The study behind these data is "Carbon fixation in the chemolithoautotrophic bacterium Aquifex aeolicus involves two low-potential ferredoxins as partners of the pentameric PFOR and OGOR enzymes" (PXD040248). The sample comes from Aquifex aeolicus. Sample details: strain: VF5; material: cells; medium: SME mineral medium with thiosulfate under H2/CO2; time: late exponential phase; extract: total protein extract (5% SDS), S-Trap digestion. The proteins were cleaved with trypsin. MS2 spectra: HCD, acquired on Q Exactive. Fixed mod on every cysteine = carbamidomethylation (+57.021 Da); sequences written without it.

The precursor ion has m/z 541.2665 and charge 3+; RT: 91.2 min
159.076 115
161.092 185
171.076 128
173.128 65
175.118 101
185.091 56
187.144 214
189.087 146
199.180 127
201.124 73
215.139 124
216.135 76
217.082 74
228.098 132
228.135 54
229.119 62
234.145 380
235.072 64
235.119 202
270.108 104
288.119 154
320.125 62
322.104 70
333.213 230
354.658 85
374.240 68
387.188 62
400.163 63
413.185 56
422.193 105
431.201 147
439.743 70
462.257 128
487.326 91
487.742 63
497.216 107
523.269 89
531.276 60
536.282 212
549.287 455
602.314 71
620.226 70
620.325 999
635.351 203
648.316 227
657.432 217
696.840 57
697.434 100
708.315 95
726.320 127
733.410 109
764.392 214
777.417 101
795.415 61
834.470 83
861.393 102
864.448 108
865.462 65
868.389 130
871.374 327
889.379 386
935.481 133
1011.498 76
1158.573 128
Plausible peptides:
1. GATPHFDYIASEVSK (prob. 99%)
Molecular formula: C73H108N18O24 | Precursor mass error: -0.4 ppm | Share of listed intensity explained: 58% | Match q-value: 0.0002 | Protein: 6,7-dimethyl-8-ribityllumazine synthase (ribH, O66529) | Taxon: Aquifex aeolicus | Observed mass: 1620.778 Da | Order not shown by the fragments: G1-T3, S14-K15
Peak labels:
- 620.33: y6
- 549.29: y5
- 889.38: b8
- 234.15: y2
- 871.37: b8-H2O
- 333.21: y3
- 648.32: y11++
- 235.12: int(PH)
- 288.12: int(ASE)
- 189.09: int(SE-CO)
- 1158.57: y10
- 462.26: y4
- 726.32: b7
- 159.08: int(AS)
- 733.41: y7
- 497.22: int(PHFD)
- 270.11: int(ASE-H2O)
- 861.39: a8
- 708.32: b7-H2O
- 354.66: b7-H2O++
- 216.14: y2-H2O
- 1011.50: y9
- 217.08: int(SE)
- 201.12: int(EV-CO)
- 602.31: y6-H2O
- 400.16: int(HFD)
- 387.19: int(ASEV)
- 229.12: int(EV)
- 531.28: y5-H2O
- 696.84: y12++